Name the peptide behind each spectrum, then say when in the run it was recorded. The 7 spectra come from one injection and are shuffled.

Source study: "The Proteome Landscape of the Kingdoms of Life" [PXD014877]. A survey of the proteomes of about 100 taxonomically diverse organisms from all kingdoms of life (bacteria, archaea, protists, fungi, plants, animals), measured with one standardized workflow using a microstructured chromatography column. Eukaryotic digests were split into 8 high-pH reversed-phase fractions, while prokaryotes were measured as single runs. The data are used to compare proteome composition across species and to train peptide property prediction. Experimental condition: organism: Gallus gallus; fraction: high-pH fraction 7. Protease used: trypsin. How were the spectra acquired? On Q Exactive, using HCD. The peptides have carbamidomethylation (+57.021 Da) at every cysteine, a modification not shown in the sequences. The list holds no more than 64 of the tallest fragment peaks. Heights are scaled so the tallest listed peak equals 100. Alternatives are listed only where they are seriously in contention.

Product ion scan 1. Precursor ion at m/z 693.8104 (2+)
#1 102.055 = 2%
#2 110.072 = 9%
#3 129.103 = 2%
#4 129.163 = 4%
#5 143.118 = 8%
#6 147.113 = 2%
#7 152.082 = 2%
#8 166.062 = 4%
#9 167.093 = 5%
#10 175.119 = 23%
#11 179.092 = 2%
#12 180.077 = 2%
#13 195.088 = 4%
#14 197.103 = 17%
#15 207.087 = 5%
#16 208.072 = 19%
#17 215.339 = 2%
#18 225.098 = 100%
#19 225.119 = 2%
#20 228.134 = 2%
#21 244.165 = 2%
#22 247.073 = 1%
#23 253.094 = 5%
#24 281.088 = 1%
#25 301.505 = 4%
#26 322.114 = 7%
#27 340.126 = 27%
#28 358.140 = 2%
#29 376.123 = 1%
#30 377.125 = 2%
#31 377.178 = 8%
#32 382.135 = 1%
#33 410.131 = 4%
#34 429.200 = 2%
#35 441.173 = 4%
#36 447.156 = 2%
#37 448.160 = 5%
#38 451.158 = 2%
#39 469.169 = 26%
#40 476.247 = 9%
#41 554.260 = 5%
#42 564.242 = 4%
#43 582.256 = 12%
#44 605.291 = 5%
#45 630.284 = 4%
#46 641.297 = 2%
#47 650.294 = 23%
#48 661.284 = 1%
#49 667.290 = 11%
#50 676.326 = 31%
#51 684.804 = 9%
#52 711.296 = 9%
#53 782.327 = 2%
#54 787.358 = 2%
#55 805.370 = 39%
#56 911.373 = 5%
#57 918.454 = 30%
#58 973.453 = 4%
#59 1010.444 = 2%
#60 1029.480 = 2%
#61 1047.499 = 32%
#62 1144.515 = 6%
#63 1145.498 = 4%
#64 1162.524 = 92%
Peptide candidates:
- SHDELEAEVSDR (confidence 0.99)
Assigned peaks:
- 102.055: Imm-E
- 110.072: Imm-H
- 175.119: y1
- 197.103: a2
- 207.087: b2-H2O
- 225.098: b2
- 253.094: int. HD
- 322.114: b3-H2O
- 340.126: b3
- 377.178: y3
- 382.135: int. HDE
- 429.200: int. EAEV
- 441.173: a4
- 451.158: b4-H2O
- 469.169: b4
- 476.247: y4
- 554.260: a5
- 564.242: b5-H2O
- 582.256: b5
- 605.291: y5
- 641.297: y11-H2O++
- 650.294: y11++
- 676.326: y6
- 684.804: precursor-H2O++
- 711.296: b6
- 782.327: b7
- 787.358: y7-H2O
- 805.370: y7
- 911.373: b8
- 918.454: y8
- 1010.444: b9
- 1029.480: y9-H2O
- 1047.499: y9
- 1144.515: y10-H2O
- 1145.498: y10-NH3
- 1162.524: y10
Retention time: 53.6 min

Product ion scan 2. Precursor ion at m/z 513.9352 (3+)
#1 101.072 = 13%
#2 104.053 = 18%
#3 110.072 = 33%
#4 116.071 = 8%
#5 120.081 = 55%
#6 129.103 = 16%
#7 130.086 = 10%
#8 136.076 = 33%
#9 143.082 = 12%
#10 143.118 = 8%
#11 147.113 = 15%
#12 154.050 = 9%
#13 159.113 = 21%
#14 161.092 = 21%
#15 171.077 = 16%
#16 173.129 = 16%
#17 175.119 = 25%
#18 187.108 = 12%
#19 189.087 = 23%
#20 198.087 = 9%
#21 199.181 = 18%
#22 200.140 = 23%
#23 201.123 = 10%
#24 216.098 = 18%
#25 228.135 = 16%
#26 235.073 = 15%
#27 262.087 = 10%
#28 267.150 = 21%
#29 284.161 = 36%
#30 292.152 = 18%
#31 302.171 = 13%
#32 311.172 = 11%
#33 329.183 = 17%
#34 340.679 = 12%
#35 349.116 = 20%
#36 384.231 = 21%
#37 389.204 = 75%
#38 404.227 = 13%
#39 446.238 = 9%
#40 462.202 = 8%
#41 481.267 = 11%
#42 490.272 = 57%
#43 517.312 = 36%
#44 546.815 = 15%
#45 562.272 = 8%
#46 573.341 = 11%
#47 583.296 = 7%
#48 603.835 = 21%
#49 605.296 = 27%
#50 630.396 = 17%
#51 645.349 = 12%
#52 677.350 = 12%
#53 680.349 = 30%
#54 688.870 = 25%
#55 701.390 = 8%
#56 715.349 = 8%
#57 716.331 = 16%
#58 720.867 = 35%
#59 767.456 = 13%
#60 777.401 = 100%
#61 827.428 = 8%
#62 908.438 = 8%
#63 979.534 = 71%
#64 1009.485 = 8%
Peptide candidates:
- VSM(ox)NLPDHIITQR (confidence 0.99)
Assigned peaks:
- 101.072: Imm-Q
- 104.053: Imm-M
- 110.072: Imm-H
- 159.113: a2
- 175.119: y1
- 187.108: b2
- 349.116: int. SM(ox)N
- 384.231: y6++
- 404.227: y3
- 462.202: int. SM(ox)NL
- 481.267: y8-H2O++
- 490.272: y8++
- 517.312: y4
- 546.815: y9++
- 603.835: y10++
- 630.396: y5
- 645.349: y11-CH4SO++
- 677.350: y11++
- 688.870: y12-CH4SO++
- 720.867: y12++
- 767.456: y6
- 979.534: y8
Looks chimeric with: TSLLNTMPPHSSPR/3 at m/z 513.26, with b2 189.087, b3 302.171, y4 446.238, y5 583.296, y6 680.349, y7 777.401
Retention time: 84.4 min

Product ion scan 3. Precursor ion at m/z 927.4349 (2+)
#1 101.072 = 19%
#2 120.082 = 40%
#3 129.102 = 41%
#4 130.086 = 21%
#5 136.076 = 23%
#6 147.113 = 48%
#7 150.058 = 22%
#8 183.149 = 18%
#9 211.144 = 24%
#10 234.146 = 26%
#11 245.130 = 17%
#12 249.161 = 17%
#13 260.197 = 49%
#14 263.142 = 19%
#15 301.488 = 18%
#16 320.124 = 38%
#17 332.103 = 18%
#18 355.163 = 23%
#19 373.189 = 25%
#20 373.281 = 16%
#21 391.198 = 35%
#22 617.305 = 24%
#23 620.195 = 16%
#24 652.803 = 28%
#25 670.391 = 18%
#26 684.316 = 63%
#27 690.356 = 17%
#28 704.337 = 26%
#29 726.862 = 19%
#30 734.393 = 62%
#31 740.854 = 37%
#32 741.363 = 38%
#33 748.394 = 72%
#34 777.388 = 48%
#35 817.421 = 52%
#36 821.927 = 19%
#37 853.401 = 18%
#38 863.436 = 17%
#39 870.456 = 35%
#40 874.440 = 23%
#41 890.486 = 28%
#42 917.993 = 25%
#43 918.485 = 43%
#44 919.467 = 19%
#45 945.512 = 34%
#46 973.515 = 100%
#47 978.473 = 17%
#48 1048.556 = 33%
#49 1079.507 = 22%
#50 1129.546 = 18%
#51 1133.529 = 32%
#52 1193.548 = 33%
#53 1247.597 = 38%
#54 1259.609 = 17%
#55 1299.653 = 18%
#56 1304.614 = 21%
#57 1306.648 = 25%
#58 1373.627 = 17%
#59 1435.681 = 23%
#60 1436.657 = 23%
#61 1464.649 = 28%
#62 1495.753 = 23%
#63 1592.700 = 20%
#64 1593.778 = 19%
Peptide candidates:
- FDGVELNTDEPPM(ox)VFK (confidence 0.99)
Assigned peaks:
- 120.082: Imm-F
- 129.102: y1-H2O
- 130.086: y1-NH3
- 147.113: y1
- 320.124: b3
- 670.391: y6-CH4SO
- 734.393: y6
- 863.436: y7
- 978.473: y8
- 1079.507: y9
- 1193.548: y10
- 1306.648: y11
- 1435.681: y12
Looks chimeric with: LPFPVNHGTSSDDLLLK/2 at m/z 926.99, with b2 211.144, y2 260.197, y3 373.281, y8 890.486, y10 1048.556, y12 1299.653
Retention time: 141.0 min

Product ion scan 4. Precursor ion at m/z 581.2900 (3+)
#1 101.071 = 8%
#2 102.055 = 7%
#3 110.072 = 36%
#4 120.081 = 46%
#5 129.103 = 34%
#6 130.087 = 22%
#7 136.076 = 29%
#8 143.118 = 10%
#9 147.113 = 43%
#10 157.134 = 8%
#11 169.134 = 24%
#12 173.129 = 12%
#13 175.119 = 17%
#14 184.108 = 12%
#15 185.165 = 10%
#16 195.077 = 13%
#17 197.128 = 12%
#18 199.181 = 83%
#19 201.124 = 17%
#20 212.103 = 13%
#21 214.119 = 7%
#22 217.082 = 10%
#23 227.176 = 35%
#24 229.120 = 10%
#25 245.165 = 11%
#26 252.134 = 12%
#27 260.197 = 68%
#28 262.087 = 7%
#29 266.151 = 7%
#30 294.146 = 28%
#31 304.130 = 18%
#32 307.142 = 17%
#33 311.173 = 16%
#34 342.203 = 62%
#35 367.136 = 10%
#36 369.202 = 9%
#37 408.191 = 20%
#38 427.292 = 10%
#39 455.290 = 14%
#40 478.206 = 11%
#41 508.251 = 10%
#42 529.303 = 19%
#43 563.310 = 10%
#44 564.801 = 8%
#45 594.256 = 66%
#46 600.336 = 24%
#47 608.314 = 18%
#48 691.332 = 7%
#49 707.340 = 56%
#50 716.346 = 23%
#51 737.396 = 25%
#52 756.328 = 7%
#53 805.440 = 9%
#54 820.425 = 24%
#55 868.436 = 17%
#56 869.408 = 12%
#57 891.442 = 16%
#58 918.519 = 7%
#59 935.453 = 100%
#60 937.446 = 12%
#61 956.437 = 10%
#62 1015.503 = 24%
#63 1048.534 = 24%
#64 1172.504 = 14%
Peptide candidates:
- NPVSESIFMHAGPDLK (confidence 0.99)
Assigned peaks:
- 102.055: Imm-E
- 110.072: Imm-H
- 120.081: Imm-F
- 129.103: y1-H2O
- 130.087: y1-NH3
- 147.113: y1
- 184.108: a2
- 195.077: b2-NH3
- 212.103: b2
- 260.197: y2
- 294.146: b3-NH3
- 311.173: b3
- 369.202: y7++
- 508.251: y9++
- 529.303: y5
- 564.801: y10++
- 600.336: y6
- 608.314: y11++
- 707.340: y13-H2O++
- 716.346: y13++
- 737.396: y7
- 868.436: y8
- 1015.503: y9
Looks chimeric with: ILDILGETCK/2 at m/z 581.31, with b2 227.176, y2 307.142, b3 342.203, y3 408.191, b4 455.290, y5 594.256, y7 820.425, y8 935.453, y9 1048.534
Retention time: 123.3 min

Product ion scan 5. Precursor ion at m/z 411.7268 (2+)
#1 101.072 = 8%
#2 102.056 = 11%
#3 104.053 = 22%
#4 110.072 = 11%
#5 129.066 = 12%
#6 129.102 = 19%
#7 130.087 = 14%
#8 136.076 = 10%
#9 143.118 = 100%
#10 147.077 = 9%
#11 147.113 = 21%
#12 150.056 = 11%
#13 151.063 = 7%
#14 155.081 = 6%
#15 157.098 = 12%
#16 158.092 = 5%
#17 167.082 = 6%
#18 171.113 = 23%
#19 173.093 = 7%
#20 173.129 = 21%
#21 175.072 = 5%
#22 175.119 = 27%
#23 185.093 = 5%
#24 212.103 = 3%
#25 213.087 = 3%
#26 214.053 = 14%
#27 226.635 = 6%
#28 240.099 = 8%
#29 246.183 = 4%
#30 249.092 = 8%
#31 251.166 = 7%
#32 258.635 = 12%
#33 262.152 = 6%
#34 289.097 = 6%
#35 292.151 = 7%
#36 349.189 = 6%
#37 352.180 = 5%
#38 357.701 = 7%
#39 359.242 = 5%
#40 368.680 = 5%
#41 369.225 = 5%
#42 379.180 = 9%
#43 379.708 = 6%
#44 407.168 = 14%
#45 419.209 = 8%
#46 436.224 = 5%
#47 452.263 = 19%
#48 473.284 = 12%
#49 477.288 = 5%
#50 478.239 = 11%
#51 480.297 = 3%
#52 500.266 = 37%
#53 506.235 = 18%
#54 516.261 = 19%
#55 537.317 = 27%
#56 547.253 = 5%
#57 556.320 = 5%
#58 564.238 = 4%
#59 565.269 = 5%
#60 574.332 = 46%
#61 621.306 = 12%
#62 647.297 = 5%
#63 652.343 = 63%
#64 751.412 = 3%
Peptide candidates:
- AVDGPHVK (confidence 0.99)
Assigned peaks:
- 110.072: Imm-H
- 129.102: y1-H2O
- 130.087: y1-NH3
- 143.118: a2
- 147.113: y1
- 171.113: b2
- 246.183: y2
- 407.168: int. DGPH
- 480.297: y4
- 537.317: y5
- 652.343: y6
- 751.412: y7
Retention time: 24.8 min

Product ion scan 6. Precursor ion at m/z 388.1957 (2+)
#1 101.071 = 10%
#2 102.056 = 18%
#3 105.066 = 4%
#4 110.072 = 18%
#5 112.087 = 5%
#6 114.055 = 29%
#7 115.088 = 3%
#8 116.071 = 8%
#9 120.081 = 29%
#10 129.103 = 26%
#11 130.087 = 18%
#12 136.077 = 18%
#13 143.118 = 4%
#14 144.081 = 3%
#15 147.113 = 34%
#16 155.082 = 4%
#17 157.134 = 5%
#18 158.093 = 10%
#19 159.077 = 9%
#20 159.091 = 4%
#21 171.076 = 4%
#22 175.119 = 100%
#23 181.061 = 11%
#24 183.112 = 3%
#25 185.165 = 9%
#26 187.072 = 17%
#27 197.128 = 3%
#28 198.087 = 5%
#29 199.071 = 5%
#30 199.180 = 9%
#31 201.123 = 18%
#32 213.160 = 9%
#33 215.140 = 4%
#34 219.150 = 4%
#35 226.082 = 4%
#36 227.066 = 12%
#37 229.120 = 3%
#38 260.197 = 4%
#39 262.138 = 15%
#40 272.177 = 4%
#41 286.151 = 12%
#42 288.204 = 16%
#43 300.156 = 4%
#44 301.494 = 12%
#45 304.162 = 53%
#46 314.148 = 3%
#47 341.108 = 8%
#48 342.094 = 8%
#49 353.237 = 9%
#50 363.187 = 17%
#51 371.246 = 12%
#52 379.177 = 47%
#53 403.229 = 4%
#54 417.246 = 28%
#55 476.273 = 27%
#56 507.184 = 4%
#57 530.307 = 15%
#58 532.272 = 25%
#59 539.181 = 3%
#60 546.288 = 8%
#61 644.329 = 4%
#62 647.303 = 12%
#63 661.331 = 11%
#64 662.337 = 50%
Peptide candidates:
- (ac)-AGELTDK (confidence 0.99)
Assigned peaks:
- 102.056: Imm-E
- 114.055: b1
- 129.103: y1-H2O
- 130.087: y1-NH3
- 147.113: y1
- 171.076: b2
- 262.138: y2
- 300.156: int. GEL
- 363.187: y3
- 476.273: y4
- 644.329: y6-H2O
- 662.337: y6
Retention time: 53.9 min

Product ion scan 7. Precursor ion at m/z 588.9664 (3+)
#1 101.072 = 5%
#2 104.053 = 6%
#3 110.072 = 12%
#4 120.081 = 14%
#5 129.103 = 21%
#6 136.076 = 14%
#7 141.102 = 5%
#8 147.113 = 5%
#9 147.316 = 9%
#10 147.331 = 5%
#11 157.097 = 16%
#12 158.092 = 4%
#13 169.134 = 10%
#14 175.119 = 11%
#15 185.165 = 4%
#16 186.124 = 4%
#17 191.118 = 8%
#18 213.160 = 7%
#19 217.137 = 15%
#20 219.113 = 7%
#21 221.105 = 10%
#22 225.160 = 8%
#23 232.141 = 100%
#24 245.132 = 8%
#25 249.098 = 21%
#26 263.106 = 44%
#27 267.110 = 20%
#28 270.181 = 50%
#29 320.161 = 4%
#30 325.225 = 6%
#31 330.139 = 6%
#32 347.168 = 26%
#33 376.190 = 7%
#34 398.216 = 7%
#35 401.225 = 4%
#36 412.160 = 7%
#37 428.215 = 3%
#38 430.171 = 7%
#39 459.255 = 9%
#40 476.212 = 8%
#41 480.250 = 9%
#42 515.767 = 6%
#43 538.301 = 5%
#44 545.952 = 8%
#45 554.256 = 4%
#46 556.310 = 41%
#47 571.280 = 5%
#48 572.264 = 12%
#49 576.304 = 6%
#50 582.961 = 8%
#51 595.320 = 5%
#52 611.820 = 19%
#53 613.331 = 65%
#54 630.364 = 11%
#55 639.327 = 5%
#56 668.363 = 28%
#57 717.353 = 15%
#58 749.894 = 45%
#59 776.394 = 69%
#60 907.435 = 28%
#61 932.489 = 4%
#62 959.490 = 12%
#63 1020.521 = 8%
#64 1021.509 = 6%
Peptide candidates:
- EHYIALQDRPFYGR (confidence 0.99)
Assigned peaks:
- 101.072: Imm-Q
- 110.072: Imm-H
- 120.081: Imm-F
- 136.076: Imm-Y
- 158.092: y1-NH3
- 175.119: y1
- 232.141: y2
- 249.098: b2-H2O
- 267.110: b2
- 320.161: y5++
- 398.216: y6++
- 412.160: b3-H2O
- 428.215: int. ALQD
- 430.171: b3
- 545.952: y13+++
- 576.304: y9++
- 582.961: precursor-H2O+++
- 611.820: y10++
- 639.327: y5
- 668.363: y11++
- 749.894: y12++
Retention time: 91.9 min